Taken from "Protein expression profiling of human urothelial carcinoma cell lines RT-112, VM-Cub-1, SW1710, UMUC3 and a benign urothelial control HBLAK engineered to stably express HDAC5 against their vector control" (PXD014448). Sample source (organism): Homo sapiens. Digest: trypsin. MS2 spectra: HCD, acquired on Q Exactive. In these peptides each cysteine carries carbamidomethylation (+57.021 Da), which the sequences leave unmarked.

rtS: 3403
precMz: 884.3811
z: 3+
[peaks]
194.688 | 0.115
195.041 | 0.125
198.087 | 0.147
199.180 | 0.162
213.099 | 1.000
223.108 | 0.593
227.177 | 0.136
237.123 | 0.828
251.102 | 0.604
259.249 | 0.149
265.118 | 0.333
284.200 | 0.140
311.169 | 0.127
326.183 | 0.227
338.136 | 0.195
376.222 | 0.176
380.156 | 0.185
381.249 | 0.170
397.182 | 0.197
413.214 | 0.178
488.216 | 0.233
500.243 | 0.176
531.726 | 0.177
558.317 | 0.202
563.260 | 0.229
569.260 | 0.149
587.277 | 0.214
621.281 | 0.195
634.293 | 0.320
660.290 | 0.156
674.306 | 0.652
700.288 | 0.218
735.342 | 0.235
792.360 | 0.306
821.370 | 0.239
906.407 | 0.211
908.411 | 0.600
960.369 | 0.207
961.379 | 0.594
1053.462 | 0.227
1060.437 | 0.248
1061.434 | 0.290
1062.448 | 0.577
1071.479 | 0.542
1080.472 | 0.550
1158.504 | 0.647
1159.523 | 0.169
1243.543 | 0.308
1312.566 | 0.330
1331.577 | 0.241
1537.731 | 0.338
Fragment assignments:
ion	m/z
y2 +GH	213.099
y3 +I	326.183
y4 +S	413.214
y5 +S	500.243
y6 +S	587.277
y7 +S	674.306
y8 +F	821.370
y9 +S	908.411
y10 +Y	1071.479
y11 +S	1158.504
b5	563.260
b6 +A	634.293
b7 +T	735.342
b8 +G	792.360
b9 +N	906.407
b11 +SS	1080.472
b12 +Y	1243.543
y6-H2O	569.260
y10-H2O	1053.462
b10-H2O^2	488.216
b11-H2O	1062.448
b11-H2O^2	531.726
b13-H2O	1312.566
int. SY-CO	223.108
int. SY	251.102
int. SSY	338.136
Proposed peptides: {"RGSFDATGNSSYSYSYSFSSSSIGH": "very high"}
PTMs: none
Formula: C114H159N31O43
Theoretical neutral mass: 2650.1208 Da
Error: +0.3 ppm
Matched intensity: 62%
Bonds covered: 17 of 24
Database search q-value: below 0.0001
Taxon: Homo sapiens
Measured neutral mass: 2650.121 Da
Order taken from the database: R1-D5, S13-Y14, G24-H25